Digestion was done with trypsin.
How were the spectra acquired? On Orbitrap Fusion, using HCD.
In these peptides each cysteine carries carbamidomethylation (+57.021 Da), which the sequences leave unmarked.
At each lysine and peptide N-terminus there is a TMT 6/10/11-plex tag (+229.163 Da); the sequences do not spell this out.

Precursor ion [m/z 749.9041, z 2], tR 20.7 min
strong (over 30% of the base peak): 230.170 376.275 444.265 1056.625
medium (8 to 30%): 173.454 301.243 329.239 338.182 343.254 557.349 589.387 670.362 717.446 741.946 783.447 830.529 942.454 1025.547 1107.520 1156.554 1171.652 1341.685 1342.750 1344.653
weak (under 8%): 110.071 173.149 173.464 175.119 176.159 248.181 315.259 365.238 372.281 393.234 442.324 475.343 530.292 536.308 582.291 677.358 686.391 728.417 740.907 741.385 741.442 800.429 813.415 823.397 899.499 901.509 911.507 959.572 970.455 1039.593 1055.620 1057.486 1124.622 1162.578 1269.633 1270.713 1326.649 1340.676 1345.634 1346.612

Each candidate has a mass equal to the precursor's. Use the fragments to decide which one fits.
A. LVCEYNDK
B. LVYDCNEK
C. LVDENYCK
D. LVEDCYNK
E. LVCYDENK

Choice C (LVDENYCK). The number of matched b and y ions is 5 for A, 5 for B, 11 for C, 7 for D and 5 for E.

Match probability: 99%
Fragment ions: 230.170 = intact tag | 315.259 = a1 | 343.254 = b1 | 376.275 = y1 | 442.324 = b2 | 536.308 = y2 | 557.349 = b3 | 686.391 = b4 | 740.907 = parent-H2O++ | 741.385 = parent-NH3++ | 800.429 = b5 | 813.415 = y4 | 942.454 = y5 | 1057.486 = y6 | 1156.554 = y7